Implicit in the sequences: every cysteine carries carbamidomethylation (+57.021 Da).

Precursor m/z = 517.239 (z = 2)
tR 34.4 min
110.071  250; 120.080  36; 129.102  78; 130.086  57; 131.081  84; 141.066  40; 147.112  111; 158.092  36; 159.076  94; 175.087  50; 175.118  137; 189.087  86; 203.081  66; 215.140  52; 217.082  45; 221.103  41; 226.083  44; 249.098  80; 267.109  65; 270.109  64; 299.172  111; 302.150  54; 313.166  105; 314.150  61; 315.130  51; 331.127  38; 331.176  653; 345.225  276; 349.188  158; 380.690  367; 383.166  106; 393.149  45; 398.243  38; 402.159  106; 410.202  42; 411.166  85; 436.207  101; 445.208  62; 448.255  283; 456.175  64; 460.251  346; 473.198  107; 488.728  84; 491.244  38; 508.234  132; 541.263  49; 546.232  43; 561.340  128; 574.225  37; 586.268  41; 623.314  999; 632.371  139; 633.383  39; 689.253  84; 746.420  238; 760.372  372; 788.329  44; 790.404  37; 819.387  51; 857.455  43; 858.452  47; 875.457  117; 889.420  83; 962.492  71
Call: GSEHYDVAR
Confidence: very high, 99%
Competing matches: none in contention
Theoretical neutral mass: 1032.4625 Da
Bonds covered: 7 of 8
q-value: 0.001
Residues whose order the peaks leave open: V7-A8
Assignments:
110.071 → imm. H
158.092 → y1-NH3
175.118 → y1
189.087 → int(SE-CO)
217.082 → int(SE)
249.098 → int(EH-H2O)
267.109 → int(EH)
345.225 → y3
380.690 → y6^2+
383.166 → a4
393.149 → b4-H2O
411.166 → b4
436.207 → y7-H2O^2+
445.208 → y7^2+
460.251 → y4
488.728 → y8^2+
508.234 → precursor-H2O^2+
546.232 → a5
574.225 → b5
623.314 → y5
689.253 → b6
760.372 → y6
889.420 → y7

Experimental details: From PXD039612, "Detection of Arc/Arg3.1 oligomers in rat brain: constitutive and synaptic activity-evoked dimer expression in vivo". The specimen is from Rattus norvegicus. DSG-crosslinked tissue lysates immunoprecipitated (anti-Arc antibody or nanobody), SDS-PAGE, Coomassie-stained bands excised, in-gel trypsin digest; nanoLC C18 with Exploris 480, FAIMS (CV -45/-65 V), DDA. The digest was prepared with trypsin. The measurements used Orbitrap Exploris 480 as the mass spectrometer and HCD for fragmentation.